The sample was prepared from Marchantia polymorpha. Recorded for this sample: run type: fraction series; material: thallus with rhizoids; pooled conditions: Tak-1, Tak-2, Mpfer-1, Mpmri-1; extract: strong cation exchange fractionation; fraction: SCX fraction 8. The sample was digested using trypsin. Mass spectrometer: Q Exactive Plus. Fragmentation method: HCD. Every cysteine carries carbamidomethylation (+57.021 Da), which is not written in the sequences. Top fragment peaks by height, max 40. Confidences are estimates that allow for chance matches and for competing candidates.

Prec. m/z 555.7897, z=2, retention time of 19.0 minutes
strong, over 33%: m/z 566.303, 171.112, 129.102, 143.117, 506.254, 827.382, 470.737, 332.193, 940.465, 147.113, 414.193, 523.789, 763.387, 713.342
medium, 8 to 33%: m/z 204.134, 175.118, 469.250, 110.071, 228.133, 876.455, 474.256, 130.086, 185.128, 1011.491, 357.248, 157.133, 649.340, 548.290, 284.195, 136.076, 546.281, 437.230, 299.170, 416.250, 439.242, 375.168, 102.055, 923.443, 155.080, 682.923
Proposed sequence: VALNM[Oxidation]PHGAGK
Conf.: 99%
Other contenders: -
Modified residues: oxidation on M5
Formula: C47H79N15O14S
Calculated monoisotopic mass: 1109.5652 Da
Observed mass: 1109.565 Da
Order taken from the database: G8-A9
Interpreted peaks:
110.07 → Imm-H
129.10 → y1-18
130.09 → y1-17
143.12 → a2
147.11 → y1
157.13 → int(AL-28)
171.11 → b2
185.13 → int(AL)
204.13 → y2
228.13 → int(LN)
284.20 → b3
299.17 → int(ALN)
332.19 → y4
375.17 → int(LNM[Oxidation])
414.19 → y8^2+
469.25 → y5
470.74 → y9^2+
474.26 → y10-64^2+
506.25 → y10^2+
523.79 → parent-64^2+
566.30 → y6
649.34 → y7-64
713.34 → y7
763.39 → y8-64
827.38 → y8
923.44 → y9-17
940.47 → y9